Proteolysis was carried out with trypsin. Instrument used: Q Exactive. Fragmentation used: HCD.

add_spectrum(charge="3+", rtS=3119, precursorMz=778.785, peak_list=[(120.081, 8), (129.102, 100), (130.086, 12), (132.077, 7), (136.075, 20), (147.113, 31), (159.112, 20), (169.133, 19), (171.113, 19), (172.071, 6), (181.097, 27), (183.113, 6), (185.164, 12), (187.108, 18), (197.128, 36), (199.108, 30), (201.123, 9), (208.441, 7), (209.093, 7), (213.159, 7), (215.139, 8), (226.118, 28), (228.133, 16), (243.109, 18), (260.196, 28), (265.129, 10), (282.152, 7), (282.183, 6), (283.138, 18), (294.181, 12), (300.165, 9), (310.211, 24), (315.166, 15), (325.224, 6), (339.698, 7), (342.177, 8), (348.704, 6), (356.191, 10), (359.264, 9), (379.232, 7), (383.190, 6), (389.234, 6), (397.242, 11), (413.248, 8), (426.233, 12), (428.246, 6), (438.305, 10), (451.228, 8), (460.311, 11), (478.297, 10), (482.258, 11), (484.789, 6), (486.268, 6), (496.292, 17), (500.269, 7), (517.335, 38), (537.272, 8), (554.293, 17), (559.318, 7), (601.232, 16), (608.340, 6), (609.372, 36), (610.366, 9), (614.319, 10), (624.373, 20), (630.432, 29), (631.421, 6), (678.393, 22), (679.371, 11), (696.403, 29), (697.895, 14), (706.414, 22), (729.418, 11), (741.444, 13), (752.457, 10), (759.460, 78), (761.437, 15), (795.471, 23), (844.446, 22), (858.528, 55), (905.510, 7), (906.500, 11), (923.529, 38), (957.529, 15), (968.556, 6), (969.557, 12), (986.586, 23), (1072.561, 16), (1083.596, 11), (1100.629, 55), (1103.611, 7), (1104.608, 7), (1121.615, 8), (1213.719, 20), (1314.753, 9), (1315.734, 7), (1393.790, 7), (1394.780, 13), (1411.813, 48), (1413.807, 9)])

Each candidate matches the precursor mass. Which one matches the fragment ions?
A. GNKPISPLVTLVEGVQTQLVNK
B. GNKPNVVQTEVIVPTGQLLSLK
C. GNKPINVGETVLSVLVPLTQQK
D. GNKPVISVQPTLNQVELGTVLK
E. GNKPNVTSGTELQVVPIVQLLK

D
How many b and y ions does each candidate match? 5 for A, 6 for B, 5 for C, 22 for D and 6 for E.

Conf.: confident, 99%
Fragment annotation: {"y1-18": 129.102, "y1-17": 130.086, "y1": 147.113, "SV-28 internal": 159.112, "PV-28 internal": 169.133, "LG internal": 171.113, "b2": 172.071, "PT-18 internal": 181.097, "IS-18 internal": 183.113, "VI-28 internal": 185.164, "SV internal": 187.108, "PV internal": 197.128, "PT internal": 199.108, "IS internal": 201.123, "VI internal": 213.159, "TL internal": 215.139, "QP internal": 226.118, "VQ internal": 228.133, "NQ internal": 243.109, "y2": 260.196, "b3-18": 282.152, "b3-17": 283.138, "b3": 300.165, "PVI internal": 310.211, "SVQ internal": 315.166, "KPV internal": 325.224, "b7-18(2+)": 339.698, "NQV internal": 342.177, "b7(2+)": 348.704, "LNQ internal": 356.191, "y3": 359.264, "b8-18(2+)": 389.234, "PVIS internal": 397.242, "VQPT internal": 426.233, "ISVQ internal": 428.246, "KPVI internal": 438.305, "y4": 460.311, "y9-18(2+)": 484.789, "b5": 496.292, "y5": 517.335, "PTLNQ internal": 554.293, "b6": 609.372, "PVISVQ internal": 624.373, "b7-18": 678.393, "b7-17": 679.371, "b7": 696.403, "y13-17(2+)": 697.895, "y13(2+)": 706.414, "y7-18": 741.444, "y7": 759.460, "y14-18(2+)": 761.437, "b8": 795.471, "b16-17(2+)": 844.446, "y8": 858.528, "b9-18": 905.510, "b9-17": 906.500, "b9": 923.529, "y18(2+)": 969.557, "y9": 986.586, "y10-17": 1083.596, "y10": 1100.629, "b11-18": 1103.611, "b11-17": 1104.608, "y11": 1213.719, "y12": 1314.753, "y13-18": 1393.790, "y13-17": 1394.780, "y13": 1411.813}